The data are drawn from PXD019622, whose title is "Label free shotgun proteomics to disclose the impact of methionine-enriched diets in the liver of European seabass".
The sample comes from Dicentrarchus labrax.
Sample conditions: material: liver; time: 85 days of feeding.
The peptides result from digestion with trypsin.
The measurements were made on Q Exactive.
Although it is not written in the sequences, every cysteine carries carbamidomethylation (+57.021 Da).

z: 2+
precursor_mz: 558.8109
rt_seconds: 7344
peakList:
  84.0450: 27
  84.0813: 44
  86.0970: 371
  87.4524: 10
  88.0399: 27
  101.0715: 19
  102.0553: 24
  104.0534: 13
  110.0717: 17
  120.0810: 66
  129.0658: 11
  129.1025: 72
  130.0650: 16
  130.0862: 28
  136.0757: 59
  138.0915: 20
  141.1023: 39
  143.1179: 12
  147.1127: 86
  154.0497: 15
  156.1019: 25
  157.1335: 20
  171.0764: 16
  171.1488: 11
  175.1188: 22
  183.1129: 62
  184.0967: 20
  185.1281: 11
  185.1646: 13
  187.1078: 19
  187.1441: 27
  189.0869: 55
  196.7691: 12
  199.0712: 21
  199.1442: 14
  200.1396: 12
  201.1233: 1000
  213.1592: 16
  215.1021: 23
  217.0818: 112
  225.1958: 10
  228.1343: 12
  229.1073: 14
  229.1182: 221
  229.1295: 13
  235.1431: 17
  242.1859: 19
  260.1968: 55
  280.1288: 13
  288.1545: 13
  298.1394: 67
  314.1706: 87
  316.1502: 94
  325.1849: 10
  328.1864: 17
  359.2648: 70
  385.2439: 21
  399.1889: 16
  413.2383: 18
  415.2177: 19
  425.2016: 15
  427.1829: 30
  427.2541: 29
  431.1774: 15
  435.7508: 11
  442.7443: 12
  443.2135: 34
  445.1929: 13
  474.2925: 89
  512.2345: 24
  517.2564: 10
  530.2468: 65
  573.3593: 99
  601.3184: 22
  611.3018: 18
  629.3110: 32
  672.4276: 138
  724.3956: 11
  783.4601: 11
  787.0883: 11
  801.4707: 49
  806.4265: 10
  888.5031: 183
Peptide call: DLSEVVDVLK (prob. 0.99)
Modified residues: none; Calculated mass: 1115.6074 Da; Error: -0.1 ppm; Cleavages seen: 8 of 9; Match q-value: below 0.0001; Neutral mass: 1115.607 Da; Residues whose order the peaks leave open: D1-L2
Fragment ions: 147.1127 [y1] | 260.1968 [y2] | 359.2648 [y3] | 474.2925 [y4] | 573.3593 [y5] | 672.4276 [y6] | 801.4707 [y7] | 888.5031 [y8] | 229.1182 [b2] | 316.1502 [b3] | 445.1929 [b4] | 129.1025 [y1-H2O] | 130.0862 [y1-NH3] | 242.1859 [y2-H2O] | 783.4601 [y7-H2O] | 435.7508 [y8-H2O(2+)] | 298.1394 [b3-H2O] | 427.1829 [b4-H2O] | 88.0399 [a1] | 201.1233 [a2] | 288.1545 [a3] | 171.1488 [int VV-CO] | 185.1646 [int VL-CO] | 187.1078 [int VD-CO] | 189.0869 [int SE-CO] | 199.0712 [int SE-H2O] | 199.1442 [int VV] | 213.1592 [int VL] | 215.1021 [int VD] | 217.0818 [int SE] | 314.1706 [int VVD] | 328.1864 [int EVV] | 413.2383 [int VVDV] | 415.2177 [int SEVV] | 427.2541 [int VDVL] | 443.2135 [int EVVD] | 84.0450 [imm E-H2O] | 84.0813 [imm K-NH3] | 86.0970 [imm L/I] | 102.0553 [imm E]